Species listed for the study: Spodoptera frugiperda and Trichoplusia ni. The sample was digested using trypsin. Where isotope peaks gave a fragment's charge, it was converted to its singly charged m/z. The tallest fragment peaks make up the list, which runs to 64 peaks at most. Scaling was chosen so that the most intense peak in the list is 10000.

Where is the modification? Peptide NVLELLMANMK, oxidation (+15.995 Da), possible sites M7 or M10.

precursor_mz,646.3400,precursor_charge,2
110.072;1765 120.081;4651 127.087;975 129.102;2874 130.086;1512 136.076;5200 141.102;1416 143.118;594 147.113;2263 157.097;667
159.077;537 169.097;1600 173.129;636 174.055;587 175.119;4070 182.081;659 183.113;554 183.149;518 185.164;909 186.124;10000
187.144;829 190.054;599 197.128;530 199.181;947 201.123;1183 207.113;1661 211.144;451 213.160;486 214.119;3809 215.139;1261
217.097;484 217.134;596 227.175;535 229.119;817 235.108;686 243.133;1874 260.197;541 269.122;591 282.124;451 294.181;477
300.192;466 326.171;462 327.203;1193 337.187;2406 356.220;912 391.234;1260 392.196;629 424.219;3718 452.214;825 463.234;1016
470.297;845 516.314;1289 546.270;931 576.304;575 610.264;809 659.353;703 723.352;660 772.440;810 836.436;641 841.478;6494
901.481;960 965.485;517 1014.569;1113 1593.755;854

Localized to M7: NVLELLM[Oxidation]ANMK. A modification at M7 accounts for y3 at 392.196 and y4 at 463.234, whereas one at M10 does not.

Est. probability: 99%
Assigned peaks: 129.102 y1-H2O, 130.086 y1-NH3, 147.113 y1, 186.124 a2, 214.119 b2, 327.203 b3, 356.220 int. LEL, 392.196 y3, 463.234 y4, 546.270 y5-CH4SO, 610.264 y5, 659.353 y6-CH4SO, 723.352 y6, 772.440 y7-CH4SO, 836.436 y7, 901.481 y8-CH4SO, 965.485 y8, 1014.569 y9-CH4SO